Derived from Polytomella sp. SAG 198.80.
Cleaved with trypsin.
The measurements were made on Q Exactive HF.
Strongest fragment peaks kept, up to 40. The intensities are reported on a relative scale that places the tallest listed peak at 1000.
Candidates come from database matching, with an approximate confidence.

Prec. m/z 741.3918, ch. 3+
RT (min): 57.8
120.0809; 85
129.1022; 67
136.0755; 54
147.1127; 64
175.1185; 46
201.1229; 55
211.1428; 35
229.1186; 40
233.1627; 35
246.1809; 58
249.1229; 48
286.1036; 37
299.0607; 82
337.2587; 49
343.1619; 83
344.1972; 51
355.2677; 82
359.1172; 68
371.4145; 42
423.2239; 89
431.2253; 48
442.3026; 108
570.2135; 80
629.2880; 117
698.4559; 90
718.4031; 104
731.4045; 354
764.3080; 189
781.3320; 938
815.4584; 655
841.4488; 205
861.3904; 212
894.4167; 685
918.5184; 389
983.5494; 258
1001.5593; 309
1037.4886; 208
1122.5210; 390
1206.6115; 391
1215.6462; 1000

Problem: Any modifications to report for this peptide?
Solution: No, none.

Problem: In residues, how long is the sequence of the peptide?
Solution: Length: 19 residues.

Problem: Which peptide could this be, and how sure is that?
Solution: KLLPFVTDSVDLINDEFEK - 99%

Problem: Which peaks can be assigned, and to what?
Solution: y1 +K 147.1127, y3 +FE 423.2239, y6 +NDE 781.3320, y7 +I 894.4167, y9 +DL 1122.5210, b3 +KLL 355.2677, b6 +PFV 698.4559, b9 +TDS 1001.5593, b11 +VD 1215.6462, y1-H2O 129.1022, y6-NH3 764.3080, b3-H2O 337.2587, b9-H2O 983.5494, int. VT 201.1229, int. LP 211.1428, int. DL 229.1186, int. IND 343.1619, int. PFV 344.1972, int. NDE 359.1172, immonium F 120.0809